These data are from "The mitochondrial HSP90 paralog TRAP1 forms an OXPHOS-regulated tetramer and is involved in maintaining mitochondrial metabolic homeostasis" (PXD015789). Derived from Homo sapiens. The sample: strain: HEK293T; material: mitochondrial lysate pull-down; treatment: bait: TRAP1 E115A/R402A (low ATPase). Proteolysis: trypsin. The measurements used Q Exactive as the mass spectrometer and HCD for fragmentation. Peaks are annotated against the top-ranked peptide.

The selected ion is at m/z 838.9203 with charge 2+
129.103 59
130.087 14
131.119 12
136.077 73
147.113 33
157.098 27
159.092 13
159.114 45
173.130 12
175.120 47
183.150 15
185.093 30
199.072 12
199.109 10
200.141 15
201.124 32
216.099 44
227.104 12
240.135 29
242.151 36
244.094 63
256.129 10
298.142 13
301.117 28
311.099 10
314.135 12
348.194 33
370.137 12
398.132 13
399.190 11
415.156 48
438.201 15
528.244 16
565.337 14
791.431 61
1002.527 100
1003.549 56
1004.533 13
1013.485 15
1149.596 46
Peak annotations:
147.113 → y1 +K
565.337 → y5
791.431 → y7 +PE
1002.527 → y9 +PN
1149.596 → y10 +F
244.094 → b2 +NE
301.117 → b3 +G
415.156 → b4 +N
528.244 → b5 +I
129.103 → y1-H2O
130.087 → y1-NH3
398.132 → b4-NH3
216.099 → a2
199.109 → internal-PE-CO
227.104 → internal-PE
298.142 → internal-PEA
348.194 → internal-TFV
399.190 → internal-PEAT
438.201 → internal-PNPE
Proposed peptide: NEGNIFPNPEATFVK, probability 99%
PTMs: none; Error: +3.3 ppm; Share of listed intensity explained: 55%; Bonds covered: 8 of 14; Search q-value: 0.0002; Protein: FACT complex subunit SPT16 (SUPT16H, Q9Y5B9); Position in protein: 582-596; Organism: Homo sapiens